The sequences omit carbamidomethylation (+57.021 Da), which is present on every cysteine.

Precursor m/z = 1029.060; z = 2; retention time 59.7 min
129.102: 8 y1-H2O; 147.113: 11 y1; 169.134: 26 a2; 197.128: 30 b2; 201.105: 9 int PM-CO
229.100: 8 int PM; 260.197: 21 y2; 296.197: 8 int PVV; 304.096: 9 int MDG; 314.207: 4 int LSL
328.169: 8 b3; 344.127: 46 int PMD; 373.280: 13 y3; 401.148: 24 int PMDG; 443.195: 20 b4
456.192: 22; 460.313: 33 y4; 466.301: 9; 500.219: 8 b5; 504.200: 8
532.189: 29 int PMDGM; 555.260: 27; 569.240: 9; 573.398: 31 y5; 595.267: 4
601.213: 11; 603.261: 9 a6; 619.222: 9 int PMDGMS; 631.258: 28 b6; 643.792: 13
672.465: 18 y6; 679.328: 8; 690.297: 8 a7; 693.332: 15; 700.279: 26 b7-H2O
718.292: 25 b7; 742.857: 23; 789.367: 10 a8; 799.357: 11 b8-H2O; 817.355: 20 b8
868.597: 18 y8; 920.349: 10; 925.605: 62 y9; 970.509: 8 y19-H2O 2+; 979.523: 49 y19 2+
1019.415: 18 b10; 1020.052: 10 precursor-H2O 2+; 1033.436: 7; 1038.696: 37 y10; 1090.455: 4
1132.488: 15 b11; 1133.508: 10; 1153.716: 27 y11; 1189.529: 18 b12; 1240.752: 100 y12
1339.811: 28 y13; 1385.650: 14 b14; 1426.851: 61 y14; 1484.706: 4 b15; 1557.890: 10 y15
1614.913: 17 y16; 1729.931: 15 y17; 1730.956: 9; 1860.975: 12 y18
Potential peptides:
1) VPMDGMSVSDLGPVVLSLLK, high
Modifications: none; Matched intensity: 85%; Precursor neutral mass: 2056.105 Da

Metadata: Sample source (organism): Homo sapiens. The fragmentation method was HCD.